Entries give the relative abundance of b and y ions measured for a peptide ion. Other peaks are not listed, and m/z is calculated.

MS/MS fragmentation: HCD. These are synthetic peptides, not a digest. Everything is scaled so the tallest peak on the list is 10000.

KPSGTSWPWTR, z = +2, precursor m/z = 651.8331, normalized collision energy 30
[
175.119/1700 y1
226.155/3401 b2
276.167/200 y2
313.187/200 b3
471.256/200 b5
559.299/3301 y4
587.786/6001 y10++
744.367/900 b7
745.378/1100 y5
832.410/1801 y6
933.458/800 y7
990.479/2600 y8
1027.500/500 b9
1077.511/7202 y9
1174.564/10000 y10
]

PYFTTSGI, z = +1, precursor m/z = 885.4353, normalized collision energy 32
[
132.102/200 y1
189.123/400 y2
261.123/10000 b2
276.155/1100 y3
377.203/600 y4
408.192/5298 b3
478.251/500 y5
509.239/2000 b4
610.287/500 b5
625.319/500 y6
697.319/200 b6
754.341/200 b7
]

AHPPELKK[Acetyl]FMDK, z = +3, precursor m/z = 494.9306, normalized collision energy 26
[
147.113/300 y1
209.103/3201 b2
262.140/200 y2
476.270/100 y7++
540.249/200 y4
589.318/900 y9++
637.844/10000 y10++
1177.629/100 y9
]

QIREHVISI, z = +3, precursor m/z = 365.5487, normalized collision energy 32
[
110.071/1500 immonium H
132.102/1801 y1
219.134/800 y2
332.680/4700 b5++
382.214/1801 b6++
398.251/200 b3
438.756/200 b7++
482.272/200 b8++
527.294/1100 b4
664.353/10000 b5
763.421/1500 b6
]

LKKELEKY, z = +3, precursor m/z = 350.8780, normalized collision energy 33
[
182.081/10000 y1
242.186/1228 b2
310.176/9473 y2
370.281/526 b3
371.229/3860 b6++
405.224/1578 y6++
435.276/351 b7++
439.219/2456 y3
469.271/4561 y7++
499.324/3508 b4
552.303/1578 y4
681.345/2808 y5
741.451/351 b6
809.440/3860 y6
]

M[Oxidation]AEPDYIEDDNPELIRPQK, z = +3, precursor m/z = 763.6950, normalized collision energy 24
[
219.080/3501 b2
348.122/4099 b3
372.224/300 y3
490.798/400 y8++
528.325/500 y4
547.819/200 y9++
605.333/100 y10++
641.409/200 y5
662.846/200 y11++
723.265/200 b6
727.368/700 y12++
754.493/200 y6
783.910/600 y13++
836.349/100 b7
865.441/600 y14++
922.955/300 y15++
971.481/10000 y16++
980.589/500 y8
1036.003/1100 y17++
1071.521/300 y18++
1094.632/200 y9
1209.659/100 y10
1453.728/100 y12
]

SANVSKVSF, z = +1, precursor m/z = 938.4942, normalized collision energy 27
[
273.119/2100 b3
372.188/3301 b4
459.220/2400 b5
480.282/1500 y4
567.314/1899 y5
587.315/1700 b6
666.382/300 y6
686.383/10000 b7
773.415/2800 b8
780.425/400 y7
]

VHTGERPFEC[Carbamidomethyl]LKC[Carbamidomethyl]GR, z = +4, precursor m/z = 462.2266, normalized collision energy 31
[
175.119/300 y1
232.140/300 y2
237.135/2900 b2
260.637/300 y4++
317.179/200 y5++
338.182/200 b3
389.520/200 y9+++
392.171/2900 y3
397.194/500 y6++
441.553/300 y10+++
461.715/1000 y7++
462.738/1801 b8++
503.575/1400 y12+++
520.266/1899 y4
527.259/300 b9++
535.250/300 y8++
537.257/10000 y13+++
582.944/1700 y14+++
583.776/1000 y9++
607.275/300 b10++
633.350/400 y5
726.348/200 y11++
754.858/900 y12++
793.381/300 y6
805.382/600 y13++
]

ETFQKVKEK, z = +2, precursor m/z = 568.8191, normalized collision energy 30
[
147.113/9102 y1
231.098/1300 b2
276.155/2700 y2
404.250/3501 y3
453.774/5298 y7++
503.319/3899 y4
504.298/4700 y8++
631.414/3201 y5
733.388/10000 b6
759.472/3101 y6
861.483/1100 b7
906.541/3301 y7
990.525/1600 b8
]

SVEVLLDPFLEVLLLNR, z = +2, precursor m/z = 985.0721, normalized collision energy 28
[
175.119/200 y1
187.108/1500 b2
289.162/700 y2
316.150/4600 b3
402.246/900 y3
415.219/4500 b4
515.330/900 y4
528.303/2400 b5
607.369/400 y10++
628.414/600 y5
641.387/600 b6
727.482/700 y6
756.414/500 b7
856.525/800 y7
969.609/500 y8
1116.678/400 y9
1213.730/10000 y10
1328.757/5400 y11
1441.841/2800 y12
1554.925/1300 y13
]

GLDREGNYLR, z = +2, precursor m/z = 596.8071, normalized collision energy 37
[
171.113/2200 b2
175.119/10000 y1
286.140/300 b3
288.203/1000 y2
442.241/1400 b4
451.266/800 y3
454.241/7202 y7++
511.754/500 y8++
565.309/700 y4
568.296/200 y9++
571.283/600 b5
622.331/4900 y5
628.305/500 b6
742.348/4800 b7
751.373/4800 y6
905.411/4700 b8
1018.495/1801 b9
]

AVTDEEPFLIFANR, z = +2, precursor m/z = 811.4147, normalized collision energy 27
[
171.113/1400 b2
175.119/200 y1
272.160/500 b3
289.162/300 y2
360.199/900 y3
387.187/500 b4
489.282/700 y8++
507.267/3601 y4
516.230/800 b5
620.352/1600 y5
645.273/1300 b6
726.362/300 y12++
733.436/700 y6
880.504/400 y7
889.394/200 b8
977.557/10000 y8
1002.478/400 b9
1106.599/2100 y9
1115.562/300 b10
1235.642/800 y10
1333.667/100 b12
1350.669/1000 y11
1451.717/1100 y12
]